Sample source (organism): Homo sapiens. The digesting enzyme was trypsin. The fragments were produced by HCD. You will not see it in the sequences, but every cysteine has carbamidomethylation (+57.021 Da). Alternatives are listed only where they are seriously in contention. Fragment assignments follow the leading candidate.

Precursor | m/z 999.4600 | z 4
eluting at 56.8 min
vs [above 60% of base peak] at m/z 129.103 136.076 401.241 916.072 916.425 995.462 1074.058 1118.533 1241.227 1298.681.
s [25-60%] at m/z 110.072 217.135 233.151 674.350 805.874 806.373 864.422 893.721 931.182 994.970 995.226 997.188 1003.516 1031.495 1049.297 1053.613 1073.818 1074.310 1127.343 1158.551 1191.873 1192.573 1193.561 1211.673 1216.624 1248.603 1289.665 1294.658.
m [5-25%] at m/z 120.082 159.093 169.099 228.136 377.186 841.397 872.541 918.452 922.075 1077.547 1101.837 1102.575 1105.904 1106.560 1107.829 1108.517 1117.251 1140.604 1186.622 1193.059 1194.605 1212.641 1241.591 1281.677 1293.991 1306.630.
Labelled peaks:
674.350 y6+
1031.495 y9+ +EEV
1118.533 y10+ +S
805.874 b14++
841.397 b15++ +A
110.072 immonium H
120.082 immonium F
159.093 immonium W
806.373 b14++ 13C
Peptide matches:
- WSPADRPSFAETHQAFETMFHDSSISEEVAEELGR at M+1, probability 0.60
Measured neutral mass: 3993.811 Da (M+1 peak)